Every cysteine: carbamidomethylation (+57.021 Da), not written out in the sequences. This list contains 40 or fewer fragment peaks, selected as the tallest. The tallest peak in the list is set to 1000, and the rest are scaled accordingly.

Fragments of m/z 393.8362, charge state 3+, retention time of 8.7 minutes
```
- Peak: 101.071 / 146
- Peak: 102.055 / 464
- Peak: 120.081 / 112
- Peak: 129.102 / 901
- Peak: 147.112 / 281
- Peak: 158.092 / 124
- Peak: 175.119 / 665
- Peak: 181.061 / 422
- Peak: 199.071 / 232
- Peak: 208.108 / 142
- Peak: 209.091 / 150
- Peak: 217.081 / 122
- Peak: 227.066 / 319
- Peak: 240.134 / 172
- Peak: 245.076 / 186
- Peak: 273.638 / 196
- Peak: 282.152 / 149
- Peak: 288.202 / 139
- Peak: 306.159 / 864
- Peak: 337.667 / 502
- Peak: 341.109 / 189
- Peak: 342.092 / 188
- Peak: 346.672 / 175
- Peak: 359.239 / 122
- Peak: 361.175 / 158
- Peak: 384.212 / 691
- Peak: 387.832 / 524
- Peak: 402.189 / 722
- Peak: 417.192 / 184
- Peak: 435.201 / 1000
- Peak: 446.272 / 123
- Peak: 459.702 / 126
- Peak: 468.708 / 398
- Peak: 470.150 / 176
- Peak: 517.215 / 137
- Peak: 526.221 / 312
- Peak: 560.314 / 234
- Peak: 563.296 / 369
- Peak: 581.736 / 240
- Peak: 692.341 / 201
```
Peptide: QDDEEKEMR [very strong]
Calculated mass: 1178.4874 Da; Precursor error: -0.5 ppm; Bonds covered: 7 of 8; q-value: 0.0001; From protein: glycine--tRNA ligase (AXG93_4804s1110, A0A176VQ75); Location: 398-406; Precursor neutral mass: 1178.487 Da; Residues the ladder does not order: D3-E4
Labelled peaks:
```
- Peak: 101.071 / 146 <a1>
- Peak: 102.055 / 464 <E immonium>
- Peak: 120.081 / 112 <unassigned>
- Peak: 129.102 / 901 <unassigned>
- Peak: 147.112 / 281 <unassigned>
- Peak: 158.092 / 124 <y1-NH3>
- Peak: 175.119 / 665 <y1>
- Peak: 181.061 / 422 <unassigned>
- Peak: 199.071 / 232 <unassigned>
- Peak: 208.108 / 142 <unassigned>
- Peak: 209.091 / 150 <unassigned>
- Peak: 217.081 / 122 <int DE-CO>
- Peak: 227.066 / 319 <b2-NH3>
- Peak: 240.134 / 172 <unassigned>
- Peak: 245.076 / 186 <int DE>
- Peak: 273.638 / 196 <y4-NH3++>
- Peak: 282.152 / 149 <y4++>
- Peak: 288.202 / 139 <unassigned>
- Peak: 306.159 / 864 <y2>
- Peak: 337.667 / 502 <y5-H2O++>
- Peak: 341.109 / 189 <b3-H2O>
- Peak: 342.092 / 188 <b3-NH3>
- Peak: 346.672 / 175 <y5++>
- Peak: 359.239 / 122 <unassigned>
- Peak: 361.175 / 158 <unassigned>
- Peak: 384.212 / 691 <unassigned>
- Peak: 387.832 / 524 <parent-H2O+++>
- Peak: 402.189 / 722 <y6-H2O++>
- Peak: 417.192 / 184 <y3-H2O>
- Peak: 435.201 / 1000 <y3>
- Peak: 446.272 / 123 <unassigned>
- Peak: 459.702 / 126 <y7-H2O++>
- Peak: 468.708 / 398 <y7++>
- Peak: 470.150 / 176 <b4-H2O>
- Peak: 517.215 / 137 <y8-H2O++>
- Peak: 526.221 / 312 <y8++>
- Peak: 560.314 / 234 <unassigned>
- Peak: 563.296 / 369 <y4>
- Peak: 581.736 / 240 <unassigned>
- Peak: 692.341 / 201 <y5>
```

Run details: Sample organism: Marchantia polymorpha. Sample conditions: run type: fraction series; material: thallus with rhizoids; pooled conditions: Tak-1, Tak-2, Mpfer-1, Mpmri-1; extract: strong cation exchange fractionation; fraction: SCX fraction 5. The proteins underwent trypsin digestion. Mass spectrometer: Q Exactive Plus. Fragmentation method: HCD.